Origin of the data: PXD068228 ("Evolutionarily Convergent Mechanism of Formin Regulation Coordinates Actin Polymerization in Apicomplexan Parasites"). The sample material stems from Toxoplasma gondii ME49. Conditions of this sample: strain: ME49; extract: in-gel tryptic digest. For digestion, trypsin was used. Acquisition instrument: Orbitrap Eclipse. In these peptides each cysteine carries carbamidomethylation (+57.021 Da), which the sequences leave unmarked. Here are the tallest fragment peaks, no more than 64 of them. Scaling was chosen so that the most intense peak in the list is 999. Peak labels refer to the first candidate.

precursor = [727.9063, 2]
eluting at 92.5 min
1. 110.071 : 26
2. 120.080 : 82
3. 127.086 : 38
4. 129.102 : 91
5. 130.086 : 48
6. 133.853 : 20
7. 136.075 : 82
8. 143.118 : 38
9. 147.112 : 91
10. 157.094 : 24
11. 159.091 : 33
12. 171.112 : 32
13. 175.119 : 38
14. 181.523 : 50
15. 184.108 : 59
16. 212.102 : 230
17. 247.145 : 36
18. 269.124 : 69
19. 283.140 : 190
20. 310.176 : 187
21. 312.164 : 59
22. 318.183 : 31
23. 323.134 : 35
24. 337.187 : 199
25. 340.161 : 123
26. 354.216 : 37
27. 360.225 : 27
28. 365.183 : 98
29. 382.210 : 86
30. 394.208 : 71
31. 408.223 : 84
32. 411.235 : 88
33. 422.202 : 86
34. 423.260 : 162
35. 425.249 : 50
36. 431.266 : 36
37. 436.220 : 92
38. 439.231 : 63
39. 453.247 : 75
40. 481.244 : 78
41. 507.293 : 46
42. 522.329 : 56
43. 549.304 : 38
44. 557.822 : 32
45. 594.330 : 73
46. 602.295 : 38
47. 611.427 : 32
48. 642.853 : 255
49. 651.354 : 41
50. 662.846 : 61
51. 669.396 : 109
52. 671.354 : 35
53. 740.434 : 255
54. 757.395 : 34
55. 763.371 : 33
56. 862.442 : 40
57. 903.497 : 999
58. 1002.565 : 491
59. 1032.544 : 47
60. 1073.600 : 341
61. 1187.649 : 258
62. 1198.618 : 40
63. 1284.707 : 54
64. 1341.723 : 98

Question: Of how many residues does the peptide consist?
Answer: 13 residues long.

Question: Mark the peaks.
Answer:
  903.497 y7
  1002.565 y8
  1073.600 y9
  1187.649 y10
  740.434 y6
  642.853 y11++
  212.102 PN internal
  283.140 PNA internal
  310.176 y2
  423.260 y3
  340.161 GPNA internal
  669.396 y5
  365.183 b4-NH3
  1341.723 y12
  436.220 b5-NH3
  129.102 y1-H2O
  147.112 y1
  382.210 b4
  136.075 Imm-Y
  120.080 Imm-F
  481.244 VYAF internal
  453.247 b5
  594.330 y10++
  269.124 GPN internal
  662.846 y12-NH3++
  184.108 PN-CO internal
  522.329 y4
  1284.707 y11
  425.249 a5
  130.086 y1-NH3
  1032.544 b10
  143.118 a2
  354.216 a4
  431.266 AFVL internal
  247.145 FV internal
  671.354 y12++
  171.112 b2
  318.183 AFV internal
  360.225 FVL internal

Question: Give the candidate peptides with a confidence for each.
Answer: IGPNAVYAFVLYK
Conf.: confident

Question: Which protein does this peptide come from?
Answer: SPOC domain-containing protein (TGME49_224720, S8G5M4), residues 176 to 188.

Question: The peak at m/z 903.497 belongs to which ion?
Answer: m/z 903.497: y7, the last 7 residues (YAFVLYK), charge 1+.